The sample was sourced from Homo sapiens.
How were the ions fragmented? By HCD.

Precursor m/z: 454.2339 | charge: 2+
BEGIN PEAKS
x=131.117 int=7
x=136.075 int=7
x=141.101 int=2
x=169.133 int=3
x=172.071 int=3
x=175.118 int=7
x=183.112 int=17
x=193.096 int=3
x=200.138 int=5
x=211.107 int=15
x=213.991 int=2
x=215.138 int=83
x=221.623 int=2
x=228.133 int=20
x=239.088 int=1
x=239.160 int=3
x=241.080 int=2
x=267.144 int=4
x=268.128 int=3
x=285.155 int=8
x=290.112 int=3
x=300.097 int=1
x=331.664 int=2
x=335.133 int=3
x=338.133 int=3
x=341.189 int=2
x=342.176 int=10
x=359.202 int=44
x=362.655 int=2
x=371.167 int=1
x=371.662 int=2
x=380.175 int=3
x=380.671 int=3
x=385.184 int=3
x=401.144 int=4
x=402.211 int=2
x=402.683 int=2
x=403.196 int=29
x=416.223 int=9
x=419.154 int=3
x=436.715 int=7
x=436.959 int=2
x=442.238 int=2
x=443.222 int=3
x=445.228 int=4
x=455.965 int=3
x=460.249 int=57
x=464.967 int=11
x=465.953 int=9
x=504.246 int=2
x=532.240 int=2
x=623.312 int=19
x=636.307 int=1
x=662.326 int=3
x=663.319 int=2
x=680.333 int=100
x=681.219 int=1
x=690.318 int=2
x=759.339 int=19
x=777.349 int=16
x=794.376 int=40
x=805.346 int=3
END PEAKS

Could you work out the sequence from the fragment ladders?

The precursor, m/z 454.2339 with charge state 2+, has neutral mass 906.453 Da.

y ladder as read from the C-terminus, with water plus a proton (19.018) as the base:
y1 175.118: +156.100 = R
y3 359.202: +184.084 = maybe P + S; order not shown
y4 460.249: +101.047 = T
y5 623.312: +163.063 = Y
y6 680.333: +57.021 = G
y7 794.376: +114.043 = N
Difference between MH+ and the last y ion: 113.08 = L/I

The b series is read from the N-terminus and starts from a proton (1.007):
b2 228.133: +227.126 = maybe A + R, or L/I + N, or Q + V; order not shown
b3 285.155: +57.022 = G

Combined: LNGYT{184.084}R. These steps give only the mass of each gap. Each L may be isoleucine.

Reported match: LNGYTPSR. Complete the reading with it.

Gap 184.084 -> PS (184.085)
Its calculated mass is 906.456 Da, and the precursor gives 906.453.

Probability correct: 99%
Ions assigned:
ion	m/z
y6	680.333
y4	460.249
y3	359.202
y7	794.376
b2	228.133
y5	623.312
y7-NH3	777.349
b2-NH3	211.107
y3-NH3	342.176
b3	285.155
imm(Y)	136.075
y1	175.118
a2	200.138
parent-H2O^2+	445.228
b3-H2O	267.144
y6-H2O	662.326
b3-NH3	268.128
y4-NH3	443.222
internal-NG	172.071
internal-NGY	335.133
y3-H2O	341.189
b5-NH3	532.240
y4-H2O^2+	221.623
y4-H2O	442.238
y6-H2O^2+	331.664